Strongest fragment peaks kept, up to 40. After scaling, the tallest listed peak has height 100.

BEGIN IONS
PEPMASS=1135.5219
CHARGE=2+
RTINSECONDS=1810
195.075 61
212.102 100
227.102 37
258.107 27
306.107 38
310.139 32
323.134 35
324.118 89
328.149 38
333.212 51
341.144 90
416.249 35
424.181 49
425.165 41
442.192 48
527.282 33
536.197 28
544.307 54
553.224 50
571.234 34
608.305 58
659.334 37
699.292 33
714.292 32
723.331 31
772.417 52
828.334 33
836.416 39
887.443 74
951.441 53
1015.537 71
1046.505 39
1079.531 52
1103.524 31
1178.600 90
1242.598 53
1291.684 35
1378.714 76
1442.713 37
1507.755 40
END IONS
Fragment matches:
* 333.212 = y3
* 608.305 = y5
* 723.331 = y6
* 836.416 = y7
* 951.441 = y8
* 1079.531 = y9
* 1242.598 = y10
* 1442.713 = y12
* 212.102 = b2
* 341.144 = b3
* 442.192 = b4
* 571.234 = b5
* 699.292 = b6
* 828.334 = b7
* 416.249 = y4-CH4SO
* 544.307 = y5-CH4SO
* 659.334 = y6-CH4SO
* 772.417 = y7-CH4SO
* 887.443 = y8-CH4SO
* 1015.537 = y9-CH4SO
* 1178.600 = y10-CH4SO
* 1291.684 = y11-CH4SO
* 1378.714 = y12-CH4SO
* 1507.755 = y13-CH4SO
* 195.075 = b2-NH3
* 323.134 = b3-H2O
* 324.118 = b3-NH3
* 424.181 = b4-H2O
* 425.165 = b4-NH3
* 553.224 = b5-H2O
* 1103.524 = parent-CH4SO^2+
* 227.102 = int(PE)
* 258.107 = int(EQ)
* 310.139 = int(PET-H2O)
* 328.149 = int(PET)
* 714.292 = int(PETEQE)
Peptide: NPETEQESLYKDLDQM[Oxidation]SVK
How sure: confident
Lower-ranked matches: -
Mods: oxidation on M16 | Molecular formula: C95H152N24O38S | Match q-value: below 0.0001 | Protein match: N-acetylmuramic acid 6-phosphate etherase (murQ, A5FAF8) | Location: 5-23 | Species: Flavobacterium johnsoniae | Measured neutral mass: 2269.029 Da

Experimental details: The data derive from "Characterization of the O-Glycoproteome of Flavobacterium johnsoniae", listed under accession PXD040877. Species: Flavobacterium johnsoniae UW101. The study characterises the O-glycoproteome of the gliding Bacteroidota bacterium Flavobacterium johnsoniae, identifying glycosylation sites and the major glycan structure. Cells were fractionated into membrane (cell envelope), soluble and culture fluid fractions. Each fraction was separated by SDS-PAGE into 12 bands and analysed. The sample: strain: UW101; material: soluble fraction; extract: SDS-PAGE gel bands, trypsin digest. Digestion protease: trypsin. Instrument: Orbitrap Fusion Lumos.